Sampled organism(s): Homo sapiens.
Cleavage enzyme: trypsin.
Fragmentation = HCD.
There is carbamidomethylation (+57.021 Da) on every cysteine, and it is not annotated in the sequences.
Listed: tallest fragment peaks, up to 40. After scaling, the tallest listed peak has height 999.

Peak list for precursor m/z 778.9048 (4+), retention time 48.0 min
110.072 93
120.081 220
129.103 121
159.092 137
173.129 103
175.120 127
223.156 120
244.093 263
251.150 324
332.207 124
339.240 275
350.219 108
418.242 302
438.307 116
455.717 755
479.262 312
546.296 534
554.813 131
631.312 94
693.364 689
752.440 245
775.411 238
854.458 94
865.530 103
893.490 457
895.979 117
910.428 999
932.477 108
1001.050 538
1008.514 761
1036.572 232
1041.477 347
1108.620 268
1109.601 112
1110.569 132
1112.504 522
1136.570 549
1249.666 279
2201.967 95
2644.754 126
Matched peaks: y1 at 175.120, y4 at 418.242, y5 at 546.296, y6 at 693.364, y8 at 893.490, y9 at 1008.514, y10 at 1136.570, y11 at 1249.666, y15^2 at 895.979, y17^2 at 1001.050, y18^2 at 1036.572, b2 at 251.150, b3 at 350.219, b4 at 479.262, b8 at 910.428, b8^2 at 455.717, b9 at 1041.477, b10 at 1112.504, b14^2 at 775.411, b16^2 at 932.477, b19^2 at 1110.569, b3-H2O at 332.207, a2 at 223.156, int NE at 244.093, int PLK at 339.240, int PLKV at 438.307, Imm-H at 110.072, Imm-F at 120.081, Imm-W at 159.092
Best match: HLVESTNEMAPLKVWQLQDLSFQTAAR
Confidence in the match: 0.99
PTMs: none
Monoisotopic mass: 3111.5812 Da
Mass error: +2.9 ppm
Intensity explained: 87%
Bond coverage: 16 of 26
Protein match: UDP-glucose:glycoprotein glucosyltransferase 1 (UGGT1, Q9NYU2)
Residues: 307-333
Species: Homo sapiens
Stretches of unproven order: H1-L2, S5-E8, P11-L12, K13-V14, W15-Q16, L20-S21, T24-A26